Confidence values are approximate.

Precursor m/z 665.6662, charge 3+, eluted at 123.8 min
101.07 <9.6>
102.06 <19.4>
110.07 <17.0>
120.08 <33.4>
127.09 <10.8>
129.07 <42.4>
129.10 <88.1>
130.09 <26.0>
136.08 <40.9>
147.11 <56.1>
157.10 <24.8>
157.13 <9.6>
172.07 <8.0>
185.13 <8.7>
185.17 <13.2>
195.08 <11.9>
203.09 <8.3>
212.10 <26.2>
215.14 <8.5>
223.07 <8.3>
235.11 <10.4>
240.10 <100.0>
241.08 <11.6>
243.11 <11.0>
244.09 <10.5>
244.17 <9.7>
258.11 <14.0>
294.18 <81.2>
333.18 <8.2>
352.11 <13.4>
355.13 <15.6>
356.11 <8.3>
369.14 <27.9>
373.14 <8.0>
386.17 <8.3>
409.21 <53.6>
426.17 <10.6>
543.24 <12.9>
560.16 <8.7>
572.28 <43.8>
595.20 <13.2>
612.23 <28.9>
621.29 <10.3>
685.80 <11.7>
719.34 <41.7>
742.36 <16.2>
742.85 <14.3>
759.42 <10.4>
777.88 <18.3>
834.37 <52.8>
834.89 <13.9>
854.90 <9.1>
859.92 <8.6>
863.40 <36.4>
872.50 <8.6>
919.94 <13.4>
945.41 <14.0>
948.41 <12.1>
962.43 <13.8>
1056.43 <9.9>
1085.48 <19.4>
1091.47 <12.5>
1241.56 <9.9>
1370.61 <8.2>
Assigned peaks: a2 at 129.10; y1 at 147.11; y16(2+) at 863.40; y1-NH3 at 130.09; b2 at 157.10; y9 at 1085.48; immonium E at 102.06; y14(2+) at 777.88; immonium H at 110.07; y13(2+) at 742.36; y15(2+) at 834.89; y17(2+) at 919.94; y9(2+) at 543.24; y8 at 948.41; y12(2+) at 685.80; internal GNA at 243.11; y11(2+) at 621.29; y11 at 1241.56; y16-NH3(2+) at 854.90; y3 at 333.18; y12 at 1370.61
Leading candidate: GVLGNALEGVHVEEEEGEK
Confidence in the match: near certain, 99%
Alternative assignments: none
Precursor mass error: +8.8 ppm | Source protein: Nuclear autoantigenic sperm protein (NASP, P49321) | Organism: Homo sapiens | Order not shown by the fragments: G1-V2, G9-V10, V12-E16, G17-E18

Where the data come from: Sample source (organism): Homo sapiens. The sample: method: Q Exactive, LC-MS/MS. Spectra were acquired by HCD fragmentation.